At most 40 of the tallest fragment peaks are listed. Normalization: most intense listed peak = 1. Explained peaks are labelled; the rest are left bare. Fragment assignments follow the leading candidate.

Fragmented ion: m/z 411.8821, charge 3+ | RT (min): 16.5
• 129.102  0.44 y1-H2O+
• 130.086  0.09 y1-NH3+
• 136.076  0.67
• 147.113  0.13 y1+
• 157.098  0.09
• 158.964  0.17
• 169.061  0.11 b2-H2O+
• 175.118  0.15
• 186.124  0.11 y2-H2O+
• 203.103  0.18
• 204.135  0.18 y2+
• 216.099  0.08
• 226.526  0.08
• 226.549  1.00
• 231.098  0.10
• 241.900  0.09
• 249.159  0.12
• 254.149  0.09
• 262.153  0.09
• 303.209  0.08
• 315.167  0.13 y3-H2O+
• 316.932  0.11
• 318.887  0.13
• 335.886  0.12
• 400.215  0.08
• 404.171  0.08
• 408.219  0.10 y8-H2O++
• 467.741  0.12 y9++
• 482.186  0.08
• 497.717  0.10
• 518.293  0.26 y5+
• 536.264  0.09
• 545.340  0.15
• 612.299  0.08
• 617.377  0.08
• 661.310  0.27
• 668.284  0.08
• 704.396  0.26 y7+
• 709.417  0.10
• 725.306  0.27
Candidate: EGLTESVGKEGK
Confidence in the match: 90%
Mods: none
Error: -0.3 ppm
Bonds covered: 5 of 11
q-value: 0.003
Protein: FAD-binding PCMH-type domain-containing protein (FOMPIDRAFT_1021929, S8FSP5)
Location: 367-378
Neutral mass: 1232.624 Da
Order taken from the database: E1-L3, T4-E5, S6-V7, G8-E10

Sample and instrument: Sample organism: Fomitopsis pinicola. Enzyme: trypsin. MS used: Orbitrap Exploris 480.